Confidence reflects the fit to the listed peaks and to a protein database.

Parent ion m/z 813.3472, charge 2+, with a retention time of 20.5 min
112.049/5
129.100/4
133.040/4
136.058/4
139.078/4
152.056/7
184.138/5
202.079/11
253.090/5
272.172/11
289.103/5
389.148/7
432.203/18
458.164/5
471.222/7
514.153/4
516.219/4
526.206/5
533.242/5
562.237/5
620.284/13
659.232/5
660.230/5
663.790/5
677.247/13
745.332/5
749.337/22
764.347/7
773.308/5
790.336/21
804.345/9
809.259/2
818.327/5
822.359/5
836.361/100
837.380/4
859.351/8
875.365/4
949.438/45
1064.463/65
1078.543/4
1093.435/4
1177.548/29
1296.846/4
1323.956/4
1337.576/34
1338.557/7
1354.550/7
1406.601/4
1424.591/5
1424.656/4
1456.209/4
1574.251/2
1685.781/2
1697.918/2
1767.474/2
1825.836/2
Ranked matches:
1. NSSC(cam)LDISESTC(cam)PR (very high)
Theoretical neutral mass: 1624.6821 Da
Precursor neutral mass: 1624.680 Da
Residues the ladder does not order: N1-S2, P13-R14
Assigned peaks: {"272.172": "y(2)+", "432.203": "y(3)+", "533.242": "y(4)+", "620.284": "y(5)+", "749.337": "y(6)+", "836.361": "y(7)+", "949.438": "y(8)+", "1064.463": "y(9)+", "1177.548": "y(10)+", "1337.576": "y(11)+", "1424.591": "y(12)+", "202.079": "b(2)+", "562.237": "b(5)+", "677.247": "b(6)+", "790.336": "b(7)+", "1093.435": "b(10)+", "1354.550": "b(12)+", "516.219": "y(4)-NH3+", "1406.601": "y(12)-H2O+", "659.232": "b(6)-H2O+", "660.230": "b(6)-NH3+", "773.308": "b(7)-NH3+", "859.351": "b(8)-H2O+", "804.345": "parent-H2O++", "389.148": "int(C(cam)LD)"}

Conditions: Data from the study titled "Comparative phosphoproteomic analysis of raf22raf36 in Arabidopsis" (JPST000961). The sample derives from Arabidopsis thaliana. The proteins had been digested by trypsin. The peptides were measured on TripleTOF 5600.